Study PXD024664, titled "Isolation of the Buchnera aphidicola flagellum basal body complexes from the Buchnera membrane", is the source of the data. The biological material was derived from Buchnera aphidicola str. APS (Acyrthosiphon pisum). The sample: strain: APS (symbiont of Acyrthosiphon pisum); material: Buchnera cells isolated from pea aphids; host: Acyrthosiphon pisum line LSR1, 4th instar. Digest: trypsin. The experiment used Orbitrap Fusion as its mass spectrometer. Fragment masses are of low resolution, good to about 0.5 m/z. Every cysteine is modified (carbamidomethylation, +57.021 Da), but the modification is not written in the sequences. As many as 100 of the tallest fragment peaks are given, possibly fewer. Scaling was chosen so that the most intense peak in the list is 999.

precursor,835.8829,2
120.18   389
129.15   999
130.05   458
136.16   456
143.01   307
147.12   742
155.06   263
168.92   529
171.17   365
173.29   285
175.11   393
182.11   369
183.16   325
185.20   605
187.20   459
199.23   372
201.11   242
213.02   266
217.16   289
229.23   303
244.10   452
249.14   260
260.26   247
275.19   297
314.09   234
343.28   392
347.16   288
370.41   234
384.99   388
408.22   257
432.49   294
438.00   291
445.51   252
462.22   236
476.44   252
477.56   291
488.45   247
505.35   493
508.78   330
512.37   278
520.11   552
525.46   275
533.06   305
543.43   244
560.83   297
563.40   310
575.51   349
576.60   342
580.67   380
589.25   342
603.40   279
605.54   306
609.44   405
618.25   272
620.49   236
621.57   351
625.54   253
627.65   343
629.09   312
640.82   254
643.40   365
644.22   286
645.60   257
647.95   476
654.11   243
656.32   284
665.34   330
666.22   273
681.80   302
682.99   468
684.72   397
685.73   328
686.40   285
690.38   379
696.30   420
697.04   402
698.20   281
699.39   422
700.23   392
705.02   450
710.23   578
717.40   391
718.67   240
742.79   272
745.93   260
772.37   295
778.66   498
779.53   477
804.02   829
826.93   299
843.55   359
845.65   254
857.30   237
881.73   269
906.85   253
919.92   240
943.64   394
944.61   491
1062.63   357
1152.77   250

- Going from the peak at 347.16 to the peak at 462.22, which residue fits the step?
  The difference is 115.06, which corresponds to aspartate (D), residue mass 115.03.

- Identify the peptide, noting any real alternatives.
  DM[Oxidation]QEDKEGLFDSIK
Confidence: very strong, 99%

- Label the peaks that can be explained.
  120.18: imm(F), 129.15: y1-H2O, 147.12: y1, 260.26: y2, 347.16: y3, 462.22: y4, 520.11: b4, 609.44: y5, 618.25: b5-NH3, 640.82: y11++, 705.02: y12++, 778.66: y13++, 826.93: precursor-H2O++, 1062.63: b9

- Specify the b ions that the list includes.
  b4 and b9.

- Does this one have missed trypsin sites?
  After K6; 1 in total.

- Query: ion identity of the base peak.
  The peak at m/z 129.15 is assigned to y1-H2O, which represents the last residue (K), charge 1+ after loss of water.

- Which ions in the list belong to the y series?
  y1, y2, y3, y4, y5, y11, y12 and y13.